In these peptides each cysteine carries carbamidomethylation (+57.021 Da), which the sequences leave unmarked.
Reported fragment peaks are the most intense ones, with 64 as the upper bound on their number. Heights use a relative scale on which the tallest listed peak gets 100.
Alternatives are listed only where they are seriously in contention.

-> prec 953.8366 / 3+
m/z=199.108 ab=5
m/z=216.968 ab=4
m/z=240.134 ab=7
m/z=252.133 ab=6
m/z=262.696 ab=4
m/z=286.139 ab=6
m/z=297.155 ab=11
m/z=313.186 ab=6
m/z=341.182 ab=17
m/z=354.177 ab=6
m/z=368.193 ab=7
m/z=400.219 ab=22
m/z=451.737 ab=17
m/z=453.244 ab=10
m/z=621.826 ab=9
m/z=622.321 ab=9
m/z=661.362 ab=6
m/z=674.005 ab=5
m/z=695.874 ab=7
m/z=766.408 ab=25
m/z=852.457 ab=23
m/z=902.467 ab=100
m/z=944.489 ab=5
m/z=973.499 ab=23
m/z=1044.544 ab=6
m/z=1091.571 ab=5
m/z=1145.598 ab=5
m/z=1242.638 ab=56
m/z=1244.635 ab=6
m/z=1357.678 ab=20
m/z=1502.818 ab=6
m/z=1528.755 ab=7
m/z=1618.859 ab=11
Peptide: DGKVPAQGVPAAAGLGIDPTAAPGSGSQITR
Assignment confidence: 90%
Elemental formula: C122H203N37O42
Calculated mass: 2858.4886 Da
Share of listed intensity explained: 81%
Bond coverage: 10 of 30
Order not shown by the fragments: D1-V4, P5-V9, P10-A12, A13-I17, P23-S25, G26-R31
Assigned peaks: 902.467 (y9); 1242.638 (y13); 973.499 (y10); 852.457 (b9); 400.219 (b4); 1357.678 (y14); 451.737 (y9++); 341.182 (internal-PTAA); 297.155 (internal-PAQ); 453.244 (internal-PAQGV); 621.826 (y13++); 240.134 (b5-H2O++); 368.193 (b8-H2O++); 1044.544 (y11); 1502.818 (b17); 313.186 (internal-AAGL); 354.177 (internal-PAQG); 286.139 (internal-GID); 661.362 (y6); 1091.571 (b12); 1145.598 (y12); 199.108 (internal-PT)

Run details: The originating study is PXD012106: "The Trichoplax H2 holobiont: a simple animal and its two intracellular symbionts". The sample under study is from Trichoplax sp. H2. Conditions of this sample: material: whole animals. Enzyme used for proteolysis: trypsin. Which instrument and fragmentation? Q Exactive and HCD.